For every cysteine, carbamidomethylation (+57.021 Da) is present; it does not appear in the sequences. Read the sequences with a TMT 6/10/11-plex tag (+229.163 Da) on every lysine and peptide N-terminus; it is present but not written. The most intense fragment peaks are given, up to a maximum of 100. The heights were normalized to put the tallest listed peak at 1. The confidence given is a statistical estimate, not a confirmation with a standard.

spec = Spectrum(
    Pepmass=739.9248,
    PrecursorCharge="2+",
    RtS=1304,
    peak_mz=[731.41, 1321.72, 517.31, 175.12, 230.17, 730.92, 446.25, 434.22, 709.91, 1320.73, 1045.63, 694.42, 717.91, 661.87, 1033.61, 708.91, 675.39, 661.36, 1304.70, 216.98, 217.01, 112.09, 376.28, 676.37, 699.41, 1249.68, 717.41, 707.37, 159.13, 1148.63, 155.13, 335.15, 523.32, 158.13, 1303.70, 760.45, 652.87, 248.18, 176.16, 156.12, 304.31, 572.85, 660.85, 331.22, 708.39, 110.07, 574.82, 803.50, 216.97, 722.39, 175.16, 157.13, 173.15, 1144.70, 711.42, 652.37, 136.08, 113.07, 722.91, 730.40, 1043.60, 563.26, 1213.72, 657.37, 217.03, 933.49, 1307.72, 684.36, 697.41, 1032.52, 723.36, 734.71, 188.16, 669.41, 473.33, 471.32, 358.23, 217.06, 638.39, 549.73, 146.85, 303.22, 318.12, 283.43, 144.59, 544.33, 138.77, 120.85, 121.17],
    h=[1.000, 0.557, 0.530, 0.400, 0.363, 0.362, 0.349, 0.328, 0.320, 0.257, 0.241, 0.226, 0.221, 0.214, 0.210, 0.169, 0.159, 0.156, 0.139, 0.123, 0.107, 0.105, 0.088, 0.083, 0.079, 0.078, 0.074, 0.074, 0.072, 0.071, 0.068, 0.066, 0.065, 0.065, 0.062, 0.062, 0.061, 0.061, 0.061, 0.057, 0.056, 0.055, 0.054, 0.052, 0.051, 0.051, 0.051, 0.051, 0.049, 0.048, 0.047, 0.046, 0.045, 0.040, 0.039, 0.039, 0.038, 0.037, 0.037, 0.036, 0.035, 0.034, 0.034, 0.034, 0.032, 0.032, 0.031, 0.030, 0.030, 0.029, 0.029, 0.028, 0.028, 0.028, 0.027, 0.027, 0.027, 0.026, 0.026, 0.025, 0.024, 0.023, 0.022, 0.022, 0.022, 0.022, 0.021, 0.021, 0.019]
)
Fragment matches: 112.09 immonium R-NH3, 175.12 y1, 230.17 cleaved tag, 303.22 a1, 318.12 y2-NH3, 331.22 b1, 335.15 y2, 434.22 y3, 446.25 b2, 517.31 y6(2+), 523.32 b5(2+), 563.26 y4, 572.85 b6(2+), 574.82 y7(2+), 652.87 b7(2+), 730.92 p-H2O(2+), 731.41 p-NH3(2+), 803.50 b3, 1033.61 y6, 1045.63 b5, 1144.70 b6, 1148.63 y7
Suggested sequence: TDKLEVCR, 0.99
PTMs: only the fixed ones
Elemental formula: C57[13C]8H113N15[15N]2O19S
Calculated mass: 1477.8328 Da
Error: +1.5 ppm
Matched intensity: 47%
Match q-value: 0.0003
Neutral mass: 1477.835 Da
Order not fixed by the main ion series: none

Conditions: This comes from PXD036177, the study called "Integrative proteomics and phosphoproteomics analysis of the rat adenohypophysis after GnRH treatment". Biological source: Rattus norvegicus. Conditions of this sample: material: adenohypophysis; multiplexed conditions: negative control and GnRH (gonadorelin) treated. Peptides were produced with trypsin as the protease. Recorded with HCD fragmentation (instrument: Q Exactive HF).